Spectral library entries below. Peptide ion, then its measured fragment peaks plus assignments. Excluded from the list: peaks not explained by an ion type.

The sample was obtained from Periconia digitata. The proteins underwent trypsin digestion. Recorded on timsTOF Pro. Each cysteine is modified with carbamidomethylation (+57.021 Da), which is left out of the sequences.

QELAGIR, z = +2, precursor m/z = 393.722
240.094 28 b2-18
258.105 26 b2
288.199 21 y2
328.195 52 y3-17
345.223 186 y3
353.178 16 b3-18
416.256 953 y4
425.204 52 b4-17
481.236 89 b5-18
529.341 999 y5
640.370 51 y6-18
658.387 175 y6
Est. probability: 0.99